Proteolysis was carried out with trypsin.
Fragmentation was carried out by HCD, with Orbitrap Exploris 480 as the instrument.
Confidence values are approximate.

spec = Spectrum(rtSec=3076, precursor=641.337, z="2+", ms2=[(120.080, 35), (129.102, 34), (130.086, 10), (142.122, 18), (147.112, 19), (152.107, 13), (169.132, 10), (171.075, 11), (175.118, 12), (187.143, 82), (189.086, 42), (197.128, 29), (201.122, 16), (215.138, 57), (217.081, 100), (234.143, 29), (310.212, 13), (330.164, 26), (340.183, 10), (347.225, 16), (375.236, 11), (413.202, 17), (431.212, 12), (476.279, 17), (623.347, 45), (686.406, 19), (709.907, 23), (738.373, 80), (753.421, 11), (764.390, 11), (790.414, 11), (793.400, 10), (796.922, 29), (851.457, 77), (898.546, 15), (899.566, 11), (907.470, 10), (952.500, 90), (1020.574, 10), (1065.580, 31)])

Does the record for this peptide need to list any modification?
Nope.

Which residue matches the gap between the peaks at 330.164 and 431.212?
Taking the difference yields 101.048, in agreement with threonine (T), residue mass 101.048.

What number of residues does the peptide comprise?
Residues: 11.

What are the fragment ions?
175.118 is y1 +R, 375.236 is y3 +SL, 476.279 is y4 +T, 623.347 is y5 +F, 738.373 is y6 +D, 851.457 is y7 +L, 952.500 is y8 +T, 1065.580 is y9 +L, 217.081 is b2 +SE, 330.164 is b3 +L, 431.212 is b4 +T, 413.202 is b4-H2O, 189.086 is a2, 187.143 is int(LT-CO), 197.128 is int(LT-H2O), 201.122 is int(SL), 215.138 is int(LT), 120.080 is F immonium

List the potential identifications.
SELTLDFTSLR
Estimated confidence: 99%